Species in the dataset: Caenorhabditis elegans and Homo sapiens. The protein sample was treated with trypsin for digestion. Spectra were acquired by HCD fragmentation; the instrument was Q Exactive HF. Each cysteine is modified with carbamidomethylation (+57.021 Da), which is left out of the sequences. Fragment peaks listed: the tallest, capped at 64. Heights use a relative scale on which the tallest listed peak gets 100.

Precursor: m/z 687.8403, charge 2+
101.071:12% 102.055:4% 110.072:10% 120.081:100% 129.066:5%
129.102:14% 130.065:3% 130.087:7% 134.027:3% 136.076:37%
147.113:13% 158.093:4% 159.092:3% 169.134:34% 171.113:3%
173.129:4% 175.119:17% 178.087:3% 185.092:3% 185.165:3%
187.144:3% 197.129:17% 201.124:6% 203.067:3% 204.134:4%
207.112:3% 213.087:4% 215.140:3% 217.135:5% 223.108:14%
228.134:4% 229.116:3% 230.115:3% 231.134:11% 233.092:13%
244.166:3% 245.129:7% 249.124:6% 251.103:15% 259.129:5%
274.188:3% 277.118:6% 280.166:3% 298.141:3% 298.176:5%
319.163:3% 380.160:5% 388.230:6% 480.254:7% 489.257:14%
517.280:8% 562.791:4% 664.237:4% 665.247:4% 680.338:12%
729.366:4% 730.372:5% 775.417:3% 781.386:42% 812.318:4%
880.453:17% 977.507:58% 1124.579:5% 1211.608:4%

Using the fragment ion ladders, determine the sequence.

Since the precursor at m/z 687.8403 has charge 2+, its neutral mass is 1373.666 Da.

For the y series, read from the C-terminus and start from water plus a proton (19.018):
y1 175.119: +156.101 = R
y2 274.188: +99.069 = V
y3 388.230: +114.042 = N
y5 680.338: +292.108 = maybe E + Y; order not shown
y6 781.386: +101.048 = T
y7 880.453: +99.067 = V
y8 977.507: +97.054 = P
y9 1124.579: +147.072 = F
y10 1211.608: +87.029 = S
From the last y ion to the intact peptide (MH+): 163.07 = Y

The steps fix YSFPVT[292.108]NVR, where a mass stands for residues that they leave open.

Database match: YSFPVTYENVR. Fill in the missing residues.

292.108 = YE (calculated 292.106)
Calculated mass 1373.662 Da; observed 1373.666 Da.

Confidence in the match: 0.99
Annotated peaks: y1 at 175.119; y2 at 274.188; y3 at 388.230; y5 at 680.338; y6 at 781.386; y7 at 880.453; y8 at 977.507; y8++ at 489.257; y9 at 1124.579; y9++ at 562.791; y10 at 1211.608; b2 at 251.103; y1-NH3 at 158.093; y8-H2O++ at 480.254; b2-H2O at 233.092; b3-H2O at 380.160; a2 at 223.108; int PV-CO at 169.134; int VT-CO at 173.129; int PV at 197.129; int VT at 201.124; int FP-CO at 217.135; int FP at 245.129; int PVT-H2O at 280.166; int PVT at 298.176; imm(E) at 102.055; imm(F) at 120.081; imm(Y) at 136.076